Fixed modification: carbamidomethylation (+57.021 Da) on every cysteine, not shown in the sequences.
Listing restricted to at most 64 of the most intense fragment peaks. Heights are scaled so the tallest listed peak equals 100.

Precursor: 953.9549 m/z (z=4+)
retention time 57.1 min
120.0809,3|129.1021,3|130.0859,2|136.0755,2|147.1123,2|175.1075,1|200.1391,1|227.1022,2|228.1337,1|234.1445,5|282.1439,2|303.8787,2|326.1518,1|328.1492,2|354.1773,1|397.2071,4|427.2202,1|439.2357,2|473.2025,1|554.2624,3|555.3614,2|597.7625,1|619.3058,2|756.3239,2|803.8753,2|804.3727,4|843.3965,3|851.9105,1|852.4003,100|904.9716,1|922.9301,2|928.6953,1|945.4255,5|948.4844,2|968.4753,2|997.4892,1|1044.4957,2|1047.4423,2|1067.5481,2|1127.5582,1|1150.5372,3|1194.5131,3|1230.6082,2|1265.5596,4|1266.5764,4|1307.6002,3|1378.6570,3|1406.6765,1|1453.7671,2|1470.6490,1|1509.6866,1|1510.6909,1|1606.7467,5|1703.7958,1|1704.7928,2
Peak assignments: y1 +K 147.1123, y9 968.4753, y10 +V 1067.5481, y11 +Y 1230.6082, y22^2 1307.6002, y32^4 928.6953, b3 +TPE 328.1492, b4 +V 427.2202, y1-H2O 129.1021, y1-NH3 130.0859, y2-H2O 200.1391, imm. F 120.0809, imm. Y 136.0755
Putative peptide: TPEVTCVVVDVSHEDPEVQ[Deamidated]FKWYVDGVEVHNAK [0.40] / TPEVTCVVVDVSHEDPEVQFKWYVDGVEVHNAK with an M+1 precursor [0.10]

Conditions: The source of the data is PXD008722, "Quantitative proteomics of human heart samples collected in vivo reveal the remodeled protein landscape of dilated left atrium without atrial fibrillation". The specimen is from Homo sapiens. Experimental condition: material: right atrium biopsy; clinical group: mitral valve regurgitation; fraction: 2. Cleaved with trypsin. The spectra come from Q Exactive, and fragmentation was by HCD.